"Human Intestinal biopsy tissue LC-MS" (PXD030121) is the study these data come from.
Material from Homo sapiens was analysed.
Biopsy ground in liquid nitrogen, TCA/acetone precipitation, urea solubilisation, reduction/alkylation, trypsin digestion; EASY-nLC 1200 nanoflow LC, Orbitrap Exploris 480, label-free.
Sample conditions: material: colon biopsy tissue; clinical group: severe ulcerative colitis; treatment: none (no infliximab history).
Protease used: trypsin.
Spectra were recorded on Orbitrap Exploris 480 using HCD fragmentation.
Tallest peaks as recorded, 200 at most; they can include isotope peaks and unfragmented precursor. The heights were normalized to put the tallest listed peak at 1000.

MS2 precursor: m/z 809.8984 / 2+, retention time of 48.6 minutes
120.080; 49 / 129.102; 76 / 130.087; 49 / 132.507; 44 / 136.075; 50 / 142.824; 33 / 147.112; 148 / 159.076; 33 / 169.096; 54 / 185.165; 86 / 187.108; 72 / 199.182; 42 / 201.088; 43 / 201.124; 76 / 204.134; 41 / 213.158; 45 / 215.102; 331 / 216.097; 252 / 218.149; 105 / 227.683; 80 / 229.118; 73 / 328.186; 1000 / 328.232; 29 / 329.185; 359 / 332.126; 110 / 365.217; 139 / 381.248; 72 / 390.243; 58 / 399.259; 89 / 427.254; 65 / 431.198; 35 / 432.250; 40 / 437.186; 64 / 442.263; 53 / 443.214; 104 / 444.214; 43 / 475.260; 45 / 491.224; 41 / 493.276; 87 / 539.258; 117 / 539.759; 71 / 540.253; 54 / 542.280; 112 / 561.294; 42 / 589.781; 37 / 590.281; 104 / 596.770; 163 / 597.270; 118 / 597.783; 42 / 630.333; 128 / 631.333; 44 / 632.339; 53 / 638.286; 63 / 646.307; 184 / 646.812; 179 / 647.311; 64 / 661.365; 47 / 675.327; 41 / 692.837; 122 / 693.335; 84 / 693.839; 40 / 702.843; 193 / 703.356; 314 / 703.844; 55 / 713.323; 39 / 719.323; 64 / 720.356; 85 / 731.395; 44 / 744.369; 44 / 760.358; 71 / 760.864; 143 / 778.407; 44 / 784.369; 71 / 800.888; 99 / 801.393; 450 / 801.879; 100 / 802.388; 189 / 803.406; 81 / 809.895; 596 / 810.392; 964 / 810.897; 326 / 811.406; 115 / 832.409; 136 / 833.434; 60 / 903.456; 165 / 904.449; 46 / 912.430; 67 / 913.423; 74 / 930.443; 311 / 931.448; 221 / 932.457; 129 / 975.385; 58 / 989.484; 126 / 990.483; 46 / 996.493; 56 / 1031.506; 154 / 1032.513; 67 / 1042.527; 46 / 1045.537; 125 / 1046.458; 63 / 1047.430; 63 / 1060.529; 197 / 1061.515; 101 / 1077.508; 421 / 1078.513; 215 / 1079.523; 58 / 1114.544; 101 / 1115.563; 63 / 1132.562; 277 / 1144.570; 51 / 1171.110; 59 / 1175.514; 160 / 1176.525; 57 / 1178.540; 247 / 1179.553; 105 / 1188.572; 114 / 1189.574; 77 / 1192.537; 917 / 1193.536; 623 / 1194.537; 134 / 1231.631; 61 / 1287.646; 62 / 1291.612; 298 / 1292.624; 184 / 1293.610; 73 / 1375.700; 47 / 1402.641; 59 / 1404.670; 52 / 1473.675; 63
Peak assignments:
  328.19 b3
  810.39 parent++ isotope
  1192.54 y10
  1193.54 y10 isotope
  809.90 parent++
  801.39 y7
  1077.51 y9
  215.10 b2
  810.90 parent++ 2nd isotope
  930.44 y8
  1291.61 y11
  931.45 y8 isotope
  1078.51 y9 isotope
  702.84 y12++
  1292.62 y11 isotope
  646.31 y11++
  646.81 y11++ isotope
  596.77 y10++
  1175.51 y10-NH3
  147.11 y1
  365.22 y3
  1194.54 y10 2nd isotope
  932.46 y8 2nd isotope
  630.33 y5
  597.27 y10++ isotope
  539.26 y9++
  811.41 parent++ 3rd isotope
  542.28 b5
  218.15 y2
  443.21 int. DLVD
  800.89 parent-H2O++
  399.26 a4
  493.28 y4
  185.17 int. LV-CO
  129.10 y1-H2O
  201.12 y2-NH3
  913.42 y8-NH3
  229.12 int. DL
  187.11 a2
  539.76 y9++ isotope
  760.36 y13++
  784.37 y7-NH3
  912.43 y8-H2O
  427.25 b4
  647.31 y11++ 2nd isotope
  437.19 int. GNHQ
  1079.52 y9 2nd isotope
  1176.53 y10-NH3 isotope
  1404.67 y12
  120.08 imm F
  130.09 y1-NH3
  213.16 int. LV
  631.33 y5 isotope
  744.37 y6
  444.21 int. DLVD isotope
Sequence: VDLVDFEGNHQFAK (confidence 0.99)
PTMs: none | Theoretical neutral mass: 1617.7787 Da | Precursor error: +2.2 ppm | Share of listed intensity explained: 63% | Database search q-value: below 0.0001 | Protein's organism: Homo sapiens | Measured neutral mass: 1617.782 Da